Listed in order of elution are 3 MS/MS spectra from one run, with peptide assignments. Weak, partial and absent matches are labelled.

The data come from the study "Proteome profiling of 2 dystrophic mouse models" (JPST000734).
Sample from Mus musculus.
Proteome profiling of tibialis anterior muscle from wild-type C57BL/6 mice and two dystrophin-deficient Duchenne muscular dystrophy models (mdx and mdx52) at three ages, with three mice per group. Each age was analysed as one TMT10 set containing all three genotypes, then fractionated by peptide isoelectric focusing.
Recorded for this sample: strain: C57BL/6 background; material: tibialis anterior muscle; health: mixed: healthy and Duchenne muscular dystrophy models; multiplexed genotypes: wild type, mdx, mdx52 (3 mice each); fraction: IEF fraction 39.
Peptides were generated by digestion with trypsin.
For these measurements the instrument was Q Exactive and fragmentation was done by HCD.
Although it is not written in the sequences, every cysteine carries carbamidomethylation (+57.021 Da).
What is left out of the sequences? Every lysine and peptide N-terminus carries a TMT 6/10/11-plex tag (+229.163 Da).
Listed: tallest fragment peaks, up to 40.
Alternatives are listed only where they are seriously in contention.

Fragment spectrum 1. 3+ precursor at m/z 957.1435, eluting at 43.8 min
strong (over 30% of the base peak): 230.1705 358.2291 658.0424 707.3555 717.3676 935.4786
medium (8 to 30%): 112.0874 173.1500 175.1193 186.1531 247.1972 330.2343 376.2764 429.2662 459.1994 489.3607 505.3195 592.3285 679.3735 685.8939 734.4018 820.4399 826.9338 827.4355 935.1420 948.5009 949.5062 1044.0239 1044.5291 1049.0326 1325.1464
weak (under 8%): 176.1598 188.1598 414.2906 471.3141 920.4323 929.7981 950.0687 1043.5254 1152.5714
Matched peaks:
y1	175.1193
b1	358.2291
b2	429.2662
b3	592.3285
b4	707.3555
b5	820.4399
b6	948.5009
a1	330.2343
imm(R-NH3)	112.0874
intact tag	230.1705
b6+i	949.5062
Candidate: QAYDLQSDNMYKSDLQWM[Oxidation]R as its M+3 isotope (0.35) or QAYDLQSDNM[Oxidation]YKSDLQWMR as its M+3 isotope (0.35) or QAYDLQSDNMYKSDLQW[Oxidation]MR as its M+3 isotope (0.10)
The fragments leave the site open.

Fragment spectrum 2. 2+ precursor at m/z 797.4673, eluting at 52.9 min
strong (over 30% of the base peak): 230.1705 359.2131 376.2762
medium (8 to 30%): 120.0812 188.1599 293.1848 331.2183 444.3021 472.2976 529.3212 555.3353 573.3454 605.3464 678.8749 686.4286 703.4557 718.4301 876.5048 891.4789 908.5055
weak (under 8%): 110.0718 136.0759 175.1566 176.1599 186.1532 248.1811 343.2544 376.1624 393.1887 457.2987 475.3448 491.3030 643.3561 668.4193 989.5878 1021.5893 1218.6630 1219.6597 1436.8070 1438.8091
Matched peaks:
y1	376.2762
y2	491.3030
y3	605.3464
y4	718.4301
y5	908.5055
y6	1021.5893
b1	359.2131
b2	472.2976
b3	573.3454
b4	686.4286
b5	876.5048
b6	989.5878
b8	1218.6630
y5-NH3	891.4789
b3-H2O	555.3353
b4-H2O	668.4193
a1	331.2183
a2	444.3021
intact tag	230.1705
b8+i	1219.6597
Candidate: ELTLW[Trp->Kynurenin]INDK (0.90)

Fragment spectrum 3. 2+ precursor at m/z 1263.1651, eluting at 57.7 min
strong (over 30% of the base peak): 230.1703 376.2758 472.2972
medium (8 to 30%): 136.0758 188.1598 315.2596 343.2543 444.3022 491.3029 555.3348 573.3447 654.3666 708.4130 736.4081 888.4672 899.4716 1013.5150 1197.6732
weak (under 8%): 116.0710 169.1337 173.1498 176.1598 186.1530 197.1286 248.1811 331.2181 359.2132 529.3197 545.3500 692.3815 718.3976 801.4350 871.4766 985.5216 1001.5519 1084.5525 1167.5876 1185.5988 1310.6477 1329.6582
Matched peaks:
y1	376.2758
y2	491.3029
y3	654.3666
y4	801.4350
y5	888.4672
y6	1001.5519
y8	1197.6732
b1	343.2543
b2	472.2972
b3	573.3447
b4	736.4081
b5	899.4716
b6	1013.5150
b7	1084.5525
b8	1185.5988
b3-H2O	555.3348
b4-H2O	718.3976
b8-H2O	1167.5876
b9-H2O	1310.6477
a1	315.2596
a2	444.3022
a3	545.3500
a4	708.4130
a5	871.4766
a6	985.5216
int PV-CO	169.1337
int PV	197.1286
imm(Y)	136.0758
intact tag	230.1703
Candidate: LETYYNATE[Methyl]PVISFYDK (0.90)